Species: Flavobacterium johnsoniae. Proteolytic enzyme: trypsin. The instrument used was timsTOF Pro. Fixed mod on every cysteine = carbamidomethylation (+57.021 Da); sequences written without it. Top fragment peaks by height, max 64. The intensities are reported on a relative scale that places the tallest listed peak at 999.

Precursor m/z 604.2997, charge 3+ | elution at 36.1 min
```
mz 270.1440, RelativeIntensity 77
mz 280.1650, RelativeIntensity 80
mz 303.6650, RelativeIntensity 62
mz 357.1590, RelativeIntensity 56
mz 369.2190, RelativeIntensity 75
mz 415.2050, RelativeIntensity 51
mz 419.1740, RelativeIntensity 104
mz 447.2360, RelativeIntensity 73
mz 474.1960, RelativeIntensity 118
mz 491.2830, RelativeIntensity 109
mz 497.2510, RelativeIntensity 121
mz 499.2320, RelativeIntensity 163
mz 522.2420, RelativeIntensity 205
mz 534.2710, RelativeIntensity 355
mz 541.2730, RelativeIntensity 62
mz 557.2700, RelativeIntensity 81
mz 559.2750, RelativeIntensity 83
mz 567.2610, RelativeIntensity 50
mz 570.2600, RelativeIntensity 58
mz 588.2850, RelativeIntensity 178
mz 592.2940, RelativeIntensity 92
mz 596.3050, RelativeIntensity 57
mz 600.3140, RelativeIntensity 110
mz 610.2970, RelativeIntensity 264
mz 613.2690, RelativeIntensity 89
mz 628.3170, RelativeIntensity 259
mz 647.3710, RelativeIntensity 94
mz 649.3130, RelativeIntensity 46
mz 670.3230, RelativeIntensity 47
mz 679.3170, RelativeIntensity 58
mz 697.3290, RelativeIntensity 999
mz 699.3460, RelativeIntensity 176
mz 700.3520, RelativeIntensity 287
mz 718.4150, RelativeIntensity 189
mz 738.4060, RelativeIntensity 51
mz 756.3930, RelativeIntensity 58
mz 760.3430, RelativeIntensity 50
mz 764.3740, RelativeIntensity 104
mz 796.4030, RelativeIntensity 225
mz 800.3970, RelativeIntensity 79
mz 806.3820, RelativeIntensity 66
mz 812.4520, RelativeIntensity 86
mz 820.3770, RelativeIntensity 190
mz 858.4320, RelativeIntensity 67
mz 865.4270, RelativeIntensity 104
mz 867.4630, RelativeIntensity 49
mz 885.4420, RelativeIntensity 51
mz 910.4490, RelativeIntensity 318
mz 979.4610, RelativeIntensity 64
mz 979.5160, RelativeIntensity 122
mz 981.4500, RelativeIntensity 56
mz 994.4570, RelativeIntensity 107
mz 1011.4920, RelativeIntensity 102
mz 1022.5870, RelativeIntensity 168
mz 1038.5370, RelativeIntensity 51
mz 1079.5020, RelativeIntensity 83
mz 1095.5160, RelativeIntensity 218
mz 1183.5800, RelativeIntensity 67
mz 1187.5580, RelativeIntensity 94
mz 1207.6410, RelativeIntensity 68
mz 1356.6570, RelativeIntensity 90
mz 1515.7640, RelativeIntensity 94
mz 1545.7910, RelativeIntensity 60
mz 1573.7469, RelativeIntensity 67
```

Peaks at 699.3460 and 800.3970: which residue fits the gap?
It works out to 101.0510, which fits threonine (T) (residue mass 101.0477).

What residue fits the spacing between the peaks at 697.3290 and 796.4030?
The gap is 99.0740, which matches valine (V), residue mass 99.0684.

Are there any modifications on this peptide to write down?
No, nothing to report.

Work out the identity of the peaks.
  697.3290 y5
  534.2710 y4
  910.4490 y7
  610.2970 b6-H2O
  628.3170 b6
  796.4030 y6
  1095.5160 y9-NH3
  699.3460 b7
  497.2510 y8-H2O^2+
  994.4570 y8-NH3
  1011.4920 y8
  592.2940 y10^2+
  557.2700 b5
  800.3970 b8
  447.2360 y3
  1183.5800 y10
  679.3170 y5-H2O
  357.1590 b3

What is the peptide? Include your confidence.
QMPVTAATTNVYSWNK - 0.99

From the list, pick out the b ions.
b3, b5, b6, b7 and b8.

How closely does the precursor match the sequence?
m/z calculated: 604.2979. Resulting error: +2.9 ppm.

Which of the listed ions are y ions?
y3, y4, y5, y6, y7, y8 and y10.

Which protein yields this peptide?
RagB/SusD domain protein (Fjoh_4815, A5FAF6), residues 95 to 110.